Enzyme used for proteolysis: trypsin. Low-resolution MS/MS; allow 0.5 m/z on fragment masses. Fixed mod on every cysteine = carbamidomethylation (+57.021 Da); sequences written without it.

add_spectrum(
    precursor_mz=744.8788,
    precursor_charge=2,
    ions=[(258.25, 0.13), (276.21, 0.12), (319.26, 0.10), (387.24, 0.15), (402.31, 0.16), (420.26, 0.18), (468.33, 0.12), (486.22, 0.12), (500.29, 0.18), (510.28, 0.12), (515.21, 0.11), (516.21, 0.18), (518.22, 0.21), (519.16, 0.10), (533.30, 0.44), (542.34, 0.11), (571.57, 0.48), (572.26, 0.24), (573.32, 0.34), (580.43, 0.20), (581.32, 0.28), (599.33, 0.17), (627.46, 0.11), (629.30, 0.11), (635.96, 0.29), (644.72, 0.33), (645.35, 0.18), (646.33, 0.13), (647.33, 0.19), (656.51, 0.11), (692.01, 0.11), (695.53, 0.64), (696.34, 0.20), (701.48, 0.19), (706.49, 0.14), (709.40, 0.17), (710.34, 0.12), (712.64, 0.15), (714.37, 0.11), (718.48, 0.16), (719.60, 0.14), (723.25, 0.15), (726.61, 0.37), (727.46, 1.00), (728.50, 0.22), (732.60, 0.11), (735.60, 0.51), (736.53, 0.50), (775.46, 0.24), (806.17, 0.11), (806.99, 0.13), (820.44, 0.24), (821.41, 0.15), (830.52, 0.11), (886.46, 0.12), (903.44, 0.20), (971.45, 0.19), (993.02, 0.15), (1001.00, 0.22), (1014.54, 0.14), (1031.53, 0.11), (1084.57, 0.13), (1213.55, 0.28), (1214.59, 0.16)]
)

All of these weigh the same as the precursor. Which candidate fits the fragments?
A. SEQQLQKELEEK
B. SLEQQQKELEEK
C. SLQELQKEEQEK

Answer: B (SLEQQQKELEEK). The b and y ions that match come to 12 for A, 16 for B and 9 for C.

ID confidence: 99%
Fragment assignments: {"y2": 276.21, "y8++": 516.21, "y4": 518.22, "y9++": 580.43, "y5-H2O": 629.30, "y10++": 644.72, "y5": 647.33, "y11++": 701.48, "b6": 714.37, "prec-H2O++": 735.60, "y6": 775.46, "y7-NH3": 886.46, "y7": 903.44, "b8": 971.45, "y8": 1031.53, "b9": 1084.57, "b10": 1213.55, "b10 isotope": 1214.59}